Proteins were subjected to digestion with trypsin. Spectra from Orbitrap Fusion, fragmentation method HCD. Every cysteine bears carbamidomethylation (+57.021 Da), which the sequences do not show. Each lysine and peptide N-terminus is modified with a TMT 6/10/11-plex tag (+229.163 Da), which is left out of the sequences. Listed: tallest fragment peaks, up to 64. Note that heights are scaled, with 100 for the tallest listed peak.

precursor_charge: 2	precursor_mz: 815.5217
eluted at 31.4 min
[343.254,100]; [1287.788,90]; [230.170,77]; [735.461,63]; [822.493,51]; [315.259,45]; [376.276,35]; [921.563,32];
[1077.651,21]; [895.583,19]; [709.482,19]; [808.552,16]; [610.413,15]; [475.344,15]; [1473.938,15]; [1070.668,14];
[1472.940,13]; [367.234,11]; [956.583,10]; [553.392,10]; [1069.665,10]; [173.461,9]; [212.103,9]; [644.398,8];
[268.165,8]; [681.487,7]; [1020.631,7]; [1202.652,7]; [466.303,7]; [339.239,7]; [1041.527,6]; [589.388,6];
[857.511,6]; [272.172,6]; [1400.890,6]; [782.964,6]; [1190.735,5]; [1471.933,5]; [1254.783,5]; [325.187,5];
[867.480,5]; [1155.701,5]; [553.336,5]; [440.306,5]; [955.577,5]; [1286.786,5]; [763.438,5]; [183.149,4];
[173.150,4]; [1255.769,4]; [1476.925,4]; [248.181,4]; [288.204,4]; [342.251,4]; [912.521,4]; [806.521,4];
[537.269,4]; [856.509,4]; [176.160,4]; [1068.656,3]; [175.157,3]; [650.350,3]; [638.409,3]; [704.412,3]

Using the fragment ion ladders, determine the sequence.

Precursor: m/z 815.5217; charge: 2+; neutral mass: 1629.029 Da.

With water plus a proton (19.018) as the starting point, the y ladder from the C-terminus reads:
y1 376.276: +357.258 = K(+229.16)
y2 475.344: +99.068 = V
y3 638.409: +163.065 = Y
y4 735.461: +97.052 = P
y5 822.493: +87.032 = S
y6 921.563: +99.070 = V
y7 1020.631: +99.068 = V
y8 1077.651: +57.020 = G
y9 1190.735: +113.084 = L/I
y10 1287.788: +97.053 = P
Last y ion to MH+: 342.25 = L/I with the terminal +229.16

For the b series, read from the N-terminus and start from a proton (1.007):
b1 343.254: +342.247 = L/I with the terminal +229.16
b2 440.306: +97.052 = P
b3 553.392: +113.086 = L/I
b4 610.413: +57.021 = G
b5 709.482: +99.069 = V
b6 808.552: +99.070 = V
b7 895.583: +87.031 = S
b9 1155.701: +260.118 = a gap that may be L/I + M(+15.99), or P + Y (this step gives no order)
Delta (MH+ - H2O - last b): 456.32 = a gap that may be K(+229.16) + V (this step gives no order)

Spectrum assigned to LPLGVVSPYVK (calc. 1629.027 Da). These steps cannot tell L from I.

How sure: near certain, 99%
Assigned peaks:
376.276 y1 +K
475.344 y2 +V
638.409 y3 +Y
735.461 y4 +P
822.493 y5 +S
921.563 y6 +V
1020.631 y7 +V
1077.651 y8 +G
1190.735 y9 +L
1287.788 y10 +P
644.398 y10²⁺
343.254 b1 +L
440.306 b2 +P
553.392 b3 +L
610.413 b4 +G
709.482 b5 +V
808.552 b6 +V
895.583 b7 +S
1155.701 b9 +PY
315.259 a1
681.487 a5
806.521 p-H2O²⁺
268.165 int. PLG
367.234 int. PLGV
466.303 int. PLGVV
553.336 int. PLGVVS
230.170 intact tag